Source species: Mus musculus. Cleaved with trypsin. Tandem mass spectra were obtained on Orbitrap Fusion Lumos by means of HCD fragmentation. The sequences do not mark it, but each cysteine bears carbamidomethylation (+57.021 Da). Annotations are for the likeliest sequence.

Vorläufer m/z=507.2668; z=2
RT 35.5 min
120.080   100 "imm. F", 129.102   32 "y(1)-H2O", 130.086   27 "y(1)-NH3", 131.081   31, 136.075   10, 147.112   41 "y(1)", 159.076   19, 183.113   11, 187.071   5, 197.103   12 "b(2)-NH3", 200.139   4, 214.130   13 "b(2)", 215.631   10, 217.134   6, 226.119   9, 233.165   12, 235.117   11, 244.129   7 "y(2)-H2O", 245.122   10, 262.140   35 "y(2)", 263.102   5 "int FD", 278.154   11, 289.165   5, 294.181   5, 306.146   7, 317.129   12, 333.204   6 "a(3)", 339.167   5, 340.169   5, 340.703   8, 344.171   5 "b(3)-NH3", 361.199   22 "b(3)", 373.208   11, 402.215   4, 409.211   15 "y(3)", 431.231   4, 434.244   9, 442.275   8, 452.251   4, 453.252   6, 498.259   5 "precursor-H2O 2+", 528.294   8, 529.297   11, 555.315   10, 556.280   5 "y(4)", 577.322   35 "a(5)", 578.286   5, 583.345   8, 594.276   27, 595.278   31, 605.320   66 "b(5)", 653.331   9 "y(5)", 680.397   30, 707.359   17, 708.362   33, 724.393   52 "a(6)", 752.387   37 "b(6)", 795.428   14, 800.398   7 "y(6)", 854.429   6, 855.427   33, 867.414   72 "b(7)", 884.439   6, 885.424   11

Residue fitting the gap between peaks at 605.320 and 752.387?
The gap comes to 147.067. The residue that fits is phenylalanine (F), residue mass 147.068.

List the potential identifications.
GRFPFFDK [90%]
Likely co-fragmented peptide: SAFLCGVMK, 2+, precursor 506.75. Ions: b(2) 159.08, y(2) 278.15, b(3) 306.15, y(4) 434.24, y(5) 594.28, y(6) 707.36, y(7) 854.43